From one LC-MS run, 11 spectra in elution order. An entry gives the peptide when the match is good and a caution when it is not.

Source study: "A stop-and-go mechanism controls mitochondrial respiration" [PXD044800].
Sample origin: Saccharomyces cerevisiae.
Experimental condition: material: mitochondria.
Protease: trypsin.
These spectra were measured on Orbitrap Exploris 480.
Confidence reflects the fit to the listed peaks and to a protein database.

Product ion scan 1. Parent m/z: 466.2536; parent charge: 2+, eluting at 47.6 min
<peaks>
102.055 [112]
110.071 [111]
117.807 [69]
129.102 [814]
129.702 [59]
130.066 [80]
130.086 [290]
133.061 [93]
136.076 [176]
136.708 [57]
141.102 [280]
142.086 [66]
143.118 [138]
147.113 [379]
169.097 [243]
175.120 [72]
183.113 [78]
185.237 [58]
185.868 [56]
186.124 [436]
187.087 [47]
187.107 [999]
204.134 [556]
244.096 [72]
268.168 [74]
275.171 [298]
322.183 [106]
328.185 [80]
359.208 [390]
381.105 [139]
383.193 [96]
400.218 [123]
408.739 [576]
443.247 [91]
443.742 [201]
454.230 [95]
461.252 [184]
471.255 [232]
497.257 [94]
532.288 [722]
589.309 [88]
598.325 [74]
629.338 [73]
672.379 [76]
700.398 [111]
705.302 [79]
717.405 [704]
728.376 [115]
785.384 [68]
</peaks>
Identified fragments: {"187.107": "a2", "129.102": "y1-H2O", "532.288": "y5", "717.405": "y6", "408.739": "y7++", "204.134": "y2", "186.124": "y2-H2O", "359.208": "y6++", "147.113": "y1", "275.171": "y3", "130.086": "y1-NH3", "471.255": "b4", "461.252": "y4", "400.218": "b3", "728.376": "b6", "383.193": "b3-NH3", "454.230": "b4-NH3", "785.384": "b7"}
Top hit: DVK(cam)AWAGK
Reliability: 0.75
Competing matches: none of these (0.25)

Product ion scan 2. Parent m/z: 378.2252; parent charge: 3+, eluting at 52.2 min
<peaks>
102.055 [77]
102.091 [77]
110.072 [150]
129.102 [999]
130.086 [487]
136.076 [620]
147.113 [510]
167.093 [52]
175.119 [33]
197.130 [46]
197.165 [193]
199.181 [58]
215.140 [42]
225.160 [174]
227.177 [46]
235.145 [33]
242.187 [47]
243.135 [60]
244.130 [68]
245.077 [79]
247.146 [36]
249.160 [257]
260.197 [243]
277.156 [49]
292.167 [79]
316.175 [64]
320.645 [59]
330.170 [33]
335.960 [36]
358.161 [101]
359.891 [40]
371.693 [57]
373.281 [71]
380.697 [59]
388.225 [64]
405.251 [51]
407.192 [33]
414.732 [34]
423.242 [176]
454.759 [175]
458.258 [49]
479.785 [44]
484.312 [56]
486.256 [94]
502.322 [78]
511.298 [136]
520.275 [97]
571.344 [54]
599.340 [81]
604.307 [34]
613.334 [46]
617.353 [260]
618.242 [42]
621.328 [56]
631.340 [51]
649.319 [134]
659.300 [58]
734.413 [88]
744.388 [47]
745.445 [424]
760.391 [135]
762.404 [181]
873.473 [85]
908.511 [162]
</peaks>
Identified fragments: {"129.102": "y1-H2O", "147.113": "y1", "130.086": "y1-NH3", "260.197": "y2", "760.391": "b7", "873.473": "b8", "502.322": "y4", "102.055": "immonium E", "373.281": "y3", "484.312": "y4-H2O", "631.340": "b6", "242.187": "y2-H2O", "613.334": "b6-H2O"}
Top hit: ST(-h2o)SFLLEILK
Reliability: 0.15
Competing matches: STS(-h2o)FLLEILK (0.15); S(-h2o)TSFLLEILK (0.15); none of these (0.55)
The doubt is over which residue is modified.

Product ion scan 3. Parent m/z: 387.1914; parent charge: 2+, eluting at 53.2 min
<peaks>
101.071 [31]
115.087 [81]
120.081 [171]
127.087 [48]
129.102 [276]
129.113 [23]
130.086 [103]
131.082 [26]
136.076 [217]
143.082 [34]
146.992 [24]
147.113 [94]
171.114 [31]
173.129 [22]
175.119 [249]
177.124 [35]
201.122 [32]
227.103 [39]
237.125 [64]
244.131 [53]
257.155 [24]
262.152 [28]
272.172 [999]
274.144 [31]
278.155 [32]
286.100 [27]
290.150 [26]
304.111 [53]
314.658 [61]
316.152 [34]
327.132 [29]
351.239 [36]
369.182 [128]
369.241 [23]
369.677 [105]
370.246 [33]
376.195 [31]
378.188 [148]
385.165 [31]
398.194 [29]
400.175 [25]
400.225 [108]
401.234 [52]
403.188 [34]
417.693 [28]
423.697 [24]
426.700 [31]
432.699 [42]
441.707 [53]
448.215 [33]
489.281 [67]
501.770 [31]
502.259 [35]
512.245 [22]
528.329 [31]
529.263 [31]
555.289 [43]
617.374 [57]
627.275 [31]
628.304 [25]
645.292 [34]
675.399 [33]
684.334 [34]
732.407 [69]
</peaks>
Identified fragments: {"129.102": "y1-H2O", "120.081": "immonium F", "378.188": "p-H2O++", "130.086": "y1-NH3", "147.113": "y1", "115.087": "a2", "684.334": "y6-H2O", "316.152": "y5++", "143.082": "b2", "385.165": "y3", "627.275": "b6", "262.152": "a3", "286.100": "y2", "290.150": "b3"}
Top hit: AAFVVDK with an aluminium ion in place of three protons (+23.958 Da); the site is not settled
Reliability: 0.65
Competing matches: none of these (0.35)

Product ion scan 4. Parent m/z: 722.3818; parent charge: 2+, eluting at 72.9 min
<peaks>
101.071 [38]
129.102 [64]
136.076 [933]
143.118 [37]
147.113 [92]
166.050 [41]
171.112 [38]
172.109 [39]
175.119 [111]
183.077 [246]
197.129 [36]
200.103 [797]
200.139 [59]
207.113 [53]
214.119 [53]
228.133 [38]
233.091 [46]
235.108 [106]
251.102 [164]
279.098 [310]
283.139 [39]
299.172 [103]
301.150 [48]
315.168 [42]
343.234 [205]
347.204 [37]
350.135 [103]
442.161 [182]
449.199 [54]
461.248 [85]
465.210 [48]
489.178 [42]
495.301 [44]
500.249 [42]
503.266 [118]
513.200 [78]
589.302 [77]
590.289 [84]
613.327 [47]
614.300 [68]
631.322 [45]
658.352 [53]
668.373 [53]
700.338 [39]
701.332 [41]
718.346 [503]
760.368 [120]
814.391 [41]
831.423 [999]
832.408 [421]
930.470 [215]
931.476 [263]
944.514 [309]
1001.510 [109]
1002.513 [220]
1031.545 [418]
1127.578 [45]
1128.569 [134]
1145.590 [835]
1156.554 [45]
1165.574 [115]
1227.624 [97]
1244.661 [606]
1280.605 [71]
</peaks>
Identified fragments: {"831.423": "y7", "1145.590": "y10", "200.103": "b2", "1244.661": "y11", "718.346": "y6", "1031.545": "y9", "944.514": "y8", "183.077": "b2-NH3", "1128.569": "y10-NH3", "175.119": "y1", "299.172": "b3", "1227.624": "y11-NH3", "461.248": "y4", "590.289": "y5", "200.139": "QV-CO internal", "214.119": "VN internal", "301.150": "VNS internal", "613.327": "b6", "1127.578": "y10-H2O", "315.168": "NSL internal", "500.249": "b5", "701.332": "y6-NH3", "172.109": "a2", "283.139": "VNS-H2O internal", "700.338": "y6-H2O", "228.133": "QV internal", "101.071": "immonium Q", "347.204": "y3"}
Top hit: AQVNSLIQQ(deam)NTAR
Reliability: 0.80
Competing matches: AQVNSLIQ(deam)QNTAR (0.15)
The doubt is over which residue is modified.

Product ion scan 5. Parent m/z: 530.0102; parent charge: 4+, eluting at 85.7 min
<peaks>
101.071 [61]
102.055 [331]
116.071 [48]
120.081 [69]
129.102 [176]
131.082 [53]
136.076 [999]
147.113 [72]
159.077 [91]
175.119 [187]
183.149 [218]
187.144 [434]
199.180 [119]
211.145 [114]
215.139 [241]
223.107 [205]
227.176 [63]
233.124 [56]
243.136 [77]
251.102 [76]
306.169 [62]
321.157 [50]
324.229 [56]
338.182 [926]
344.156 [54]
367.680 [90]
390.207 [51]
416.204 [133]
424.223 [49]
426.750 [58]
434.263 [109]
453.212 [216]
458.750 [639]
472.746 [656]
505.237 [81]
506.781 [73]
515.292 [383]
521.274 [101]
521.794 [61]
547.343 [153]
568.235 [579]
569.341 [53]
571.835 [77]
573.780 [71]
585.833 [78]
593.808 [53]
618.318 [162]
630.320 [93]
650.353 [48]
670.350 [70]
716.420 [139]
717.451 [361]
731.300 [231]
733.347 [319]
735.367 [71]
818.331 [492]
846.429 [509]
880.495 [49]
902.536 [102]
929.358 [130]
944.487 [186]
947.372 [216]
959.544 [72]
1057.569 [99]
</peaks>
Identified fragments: {"136.076": "immonium Y", "338.182": "y2", "472.746": "b8++", "568.235": "y4", "818.331": "y6", "102.055": "immonium E", "215.139": "IE-CO internal", "731.300": "y5", "183.149": "PI-CO internal", "453.212": "y3", "947.372": "y7", "223.107": "SY-CO internal", "175.119": "y1", "944.487": "b8", "416.204": "b7++", "929.358": "y7-H2O", "199.180": "II-CO internal", "211.145": "PI internal", "1057.569": "b9", "159.077": "GT internal", "367.680": "b6++", "585.833": "b10++", "243.136": "IE internal", "251.102": "SY internal", "670.350": "b6-CH4SO", "227.176": "II internal", "324.229": "PII internal", "131.082": "GT-CO internal", "321.157": "y2-NH3", "650.353": "b11++"}
Top hit: KGTM(ox)K(cam)DPIIIESYDDYR
Reliability: 0.65
Competing matches: K(cam)GTM(ox)KDPIIIESYDDYR (0.05); none of these (0.30)
The doubt is over which residue is modified.

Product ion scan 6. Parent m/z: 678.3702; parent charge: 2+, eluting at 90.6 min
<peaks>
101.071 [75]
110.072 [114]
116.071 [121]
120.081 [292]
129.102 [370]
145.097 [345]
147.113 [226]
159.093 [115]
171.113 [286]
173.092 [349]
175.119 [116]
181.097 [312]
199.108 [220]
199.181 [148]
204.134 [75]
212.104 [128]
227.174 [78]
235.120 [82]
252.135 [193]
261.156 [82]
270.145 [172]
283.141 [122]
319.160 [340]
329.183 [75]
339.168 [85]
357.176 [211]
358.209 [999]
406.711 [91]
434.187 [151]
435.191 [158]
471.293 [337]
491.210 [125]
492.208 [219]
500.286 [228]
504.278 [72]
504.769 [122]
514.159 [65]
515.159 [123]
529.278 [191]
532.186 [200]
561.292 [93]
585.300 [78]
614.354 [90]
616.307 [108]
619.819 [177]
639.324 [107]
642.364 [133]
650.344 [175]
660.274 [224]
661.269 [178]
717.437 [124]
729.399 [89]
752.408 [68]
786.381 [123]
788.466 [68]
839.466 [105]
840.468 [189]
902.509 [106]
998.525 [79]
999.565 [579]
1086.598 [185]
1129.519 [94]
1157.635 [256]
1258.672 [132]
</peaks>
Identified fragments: {"358.209": "y4", "999.565": "y10", "129.102": "y1-H2O", "173.092": "TA internal", "145.097": "TA-CO internal", "471.293": "y5", "181.097": "b2-H2O", "120.081": "immonium F", "171.113": "a2", "1157.635": "y12", "500.286": "y10++", "147.113": "y1", "199.108": "b2", "357.176": "b4", "252.135": "b3-H2O", "529.278": "PNAFV internal", "1086.598": "y11", "270.145": "b3", "642.364": "PNAFVL internal", "1258.672": "y13", "212.104": "PN internal", "717.437": "y7", "786.381": "b8", "283.141": "PNA internal", "902.509": "y9", "339.168": "b4-H2O", "261.156": "y3", "998.525": "b10", "329.183": "a4", "204.134": "y2", "788.466": "y8"}
Top hit: PTASPNAFVLPGGK
Reliability: 0.99
Elemental formula: C62H98N16O18; Backbone bonds with an ion: 13 of 13

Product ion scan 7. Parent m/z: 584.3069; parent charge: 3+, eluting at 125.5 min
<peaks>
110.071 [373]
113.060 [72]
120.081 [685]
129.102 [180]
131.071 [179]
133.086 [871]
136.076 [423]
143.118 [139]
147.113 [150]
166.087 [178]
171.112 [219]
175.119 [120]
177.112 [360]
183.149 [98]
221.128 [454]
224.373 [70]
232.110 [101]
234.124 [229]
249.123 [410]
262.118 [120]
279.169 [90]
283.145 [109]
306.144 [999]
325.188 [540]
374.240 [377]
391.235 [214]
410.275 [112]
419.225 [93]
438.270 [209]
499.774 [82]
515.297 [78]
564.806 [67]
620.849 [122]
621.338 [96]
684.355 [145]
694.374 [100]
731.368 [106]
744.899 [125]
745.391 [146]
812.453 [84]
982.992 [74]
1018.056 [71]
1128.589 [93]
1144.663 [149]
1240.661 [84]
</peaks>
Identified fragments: {"120.081": "immonium F", "110.071": "immonium H", "234.124": "a2", "684.355": "y5", "744.899": "b12++", "620.849": "y10++", "175.119": "y1", "262.118": "b2", "694.374": "y11++", "1240.661": "y10", "812.453": "y6", "499.774": "y8++"}
Top hit: NFTFLESVKHVWSR as its M+1 isotope
Reliability: 0.90
Elemental formula: C82H120N22O21; Backbone bonds with an ion: 8 of 13

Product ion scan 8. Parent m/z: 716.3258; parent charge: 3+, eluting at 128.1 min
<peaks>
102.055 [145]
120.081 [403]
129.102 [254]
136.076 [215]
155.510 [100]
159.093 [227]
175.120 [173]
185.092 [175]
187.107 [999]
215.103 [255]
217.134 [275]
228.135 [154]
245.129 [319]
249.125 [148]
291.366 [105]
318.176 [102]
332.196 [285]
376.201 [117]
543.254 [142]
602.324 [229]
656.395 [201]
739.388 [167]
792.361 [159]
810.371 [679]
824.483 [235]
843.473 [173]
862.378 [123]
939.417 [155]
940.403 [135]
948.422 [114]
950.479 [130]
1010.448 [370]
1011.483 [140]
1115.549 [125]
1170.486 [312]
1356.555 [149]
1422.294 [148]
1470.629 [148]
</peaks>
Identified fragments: {"187.107": "a2", "810.371": "y6", "120.081": "immonium F", "1010.448": "y8", "1170.486": "y9", "215.103": "b2", "159.093": "immonium W", "175.120": "y1", "792.361": "y12++", "939.417": "y7", "228.135": "LN internal", "1356.555": "y10", "249.125": "TF internal", "1470.629": "y11", "102.055": "immonium E", "318.176": "y2"}
Top hit: DVTTFLNWC(cam)AEPE(me)HDE(me)R
Reliability: 0.60
Competing matches: DVTTFLNWC(cam)AEPEHD(me)E(me)R (0.25); none of these (0.15)
The doubt is over which residue is modified.

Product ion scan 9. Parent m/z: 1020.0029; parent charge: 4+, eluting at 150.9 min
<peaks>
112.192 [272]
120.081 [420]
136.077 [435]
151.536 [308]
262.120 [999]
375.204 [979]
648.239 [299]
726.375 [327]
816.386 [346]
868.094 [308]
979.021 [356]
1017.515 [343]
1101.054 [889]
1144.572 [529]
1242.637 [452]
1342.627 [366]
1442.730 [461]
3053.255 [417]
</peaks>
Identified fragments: {"262.120": "b2", "375.204": "b3", "1101.054": "y19++", "1144.572": "y20++", "1442.730": "y12", "1242.637": "y10", "136.077": "immonium Y", "120.081": "immonium F", "816.386": "y7", "1017.515": "b9"}
Top hit: FNILLDDVSITYM(ox)TFSPEFTNAVEAK(cam)QIAQQDAQR
Reliability: 0.35
Competing matches: none of these (0.65)

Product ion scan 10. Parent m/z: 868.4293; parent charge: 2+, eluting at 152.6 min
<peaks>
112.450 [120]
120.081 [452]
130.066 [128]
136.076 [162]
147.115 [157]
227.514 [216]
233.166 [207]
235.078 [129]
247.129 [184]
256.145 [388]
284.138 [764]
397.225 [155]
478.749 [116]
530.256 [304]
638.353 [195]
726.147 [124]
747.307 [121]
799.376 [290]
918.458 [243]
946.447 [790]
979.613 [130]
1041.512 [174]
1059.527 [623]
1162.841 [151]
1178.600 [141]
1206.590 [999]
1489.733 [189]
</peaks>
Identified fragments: {"1206.590": "b10", "946.447": "b8", "284.138": "PW internal", "1059.527": "b9", "120.081": "immonium F", "256.145": "PW-CO internal", "530.256": "y4", "799.376": "b7", "233.166": "a2", "1489.733": "b12", "247.129": "y2", "1041.512": "b9-H2O", "397.225": "PWL internal", "1178.600": "a10"}
Top hit: IFNEGTHFIFPWLD
Reliability: 0.80
Competing matches: none of these (0.20)

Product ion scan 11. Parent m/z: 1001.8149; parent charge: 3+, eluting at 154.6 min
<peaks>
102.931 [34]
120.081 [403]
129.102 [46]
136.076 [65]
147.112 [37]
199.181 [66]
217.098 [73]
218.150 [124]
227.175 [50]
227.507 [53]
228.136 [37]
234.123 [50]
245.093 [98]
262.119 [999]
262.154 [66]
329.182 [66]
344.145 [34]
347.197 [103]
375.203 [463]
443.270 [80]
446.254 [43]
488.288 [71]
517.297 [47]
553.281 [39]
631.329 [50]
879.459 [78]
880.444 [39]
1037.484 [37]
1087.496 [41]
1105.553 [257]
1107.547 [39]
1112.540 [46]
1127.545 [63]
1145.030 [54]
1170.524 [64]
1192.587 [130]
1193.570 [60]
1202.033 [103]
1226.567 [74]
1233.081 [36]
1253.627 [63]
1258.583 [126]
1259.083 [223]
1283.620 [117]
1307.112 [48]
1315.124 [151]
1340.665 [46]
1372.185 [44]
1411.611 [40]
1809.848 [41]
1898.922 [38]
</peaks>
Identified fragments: {"262.119": "b2", "375.203": "b3", "120.081": "immonium F", "1105.553": "y10", "1259.083": "y22++ M+1", "1315.124": "y23++", "1192.587": "y11", "1258.583": "y22++", "218.150": "y2", "347.197": "y3", "1202.033": "y21++", "245.093": "b2-NH3", "879.459": "y8", "488.288": "b4", "199.181": "IL-CO internal", "329.182": "y3-H2O", "136.076": "immonium Y", "1253.627": "b11", "234.123": "a2", "227.175": "IL internal", "517.297": "y5", "129.102": "y1-H2O", "553.281": "y10++", "147.112": "y1", "228.136": "NI internal"}
Top hit: FNILLDDVSITYM(ox)TFSPEFTNAVEAK plus a sodium ion in place of a proton (+21.982 Da), site not determined
Reliability: 0.90